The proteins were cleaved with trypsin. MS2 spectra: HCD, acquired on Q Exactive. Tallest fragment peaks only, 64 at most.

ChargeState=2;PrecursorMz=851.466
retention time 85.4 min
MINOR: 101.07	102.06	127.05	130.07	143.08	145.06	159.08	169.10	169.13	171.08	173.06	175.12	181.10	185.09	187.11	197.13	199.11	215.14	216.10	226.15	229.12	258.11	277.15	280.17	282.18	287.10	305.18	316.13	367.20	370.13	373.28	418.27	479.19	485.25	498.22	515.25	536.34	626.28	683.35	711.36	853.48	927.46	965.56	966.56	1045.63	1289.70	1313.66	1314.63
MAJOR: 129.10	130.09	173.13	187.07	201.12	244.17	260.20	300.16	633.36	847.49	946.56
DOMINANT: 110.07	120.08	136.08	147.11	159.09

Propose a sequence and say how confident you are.
GEILDEVVTLSQISAK
Probability correct: 0.99

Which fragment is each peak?
101.07 [imm. Q], 102.06 [imm. E], 129.10 [y1-H2O], 130.09 [y1-NH3], 147.11 [y1], 159.08 [a2], 187.07 [b2], 201.12 [y2-NH3], 300.16 [b3], 305.18 [y3], 418.27 [y4], 633.36 [y6], 847.49 [y8], 946.56 [y9], 1045.63 [y10], 1289.70 [y12]

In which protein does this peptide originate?
Dynamin-like GTPase OPA1, mitochondrial (Opa1, A1Z9N0), residues 610 to 625 (not unique: other genes encoding it, 1).

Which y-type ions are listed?
y1, y3, y4, y6, y8, y9, y10 and y12.

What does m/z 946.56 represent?
m/z 946.56: y9, the last 9 residues (VTLSQISAK), charge 1+.

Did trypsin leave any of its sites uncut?
There are none.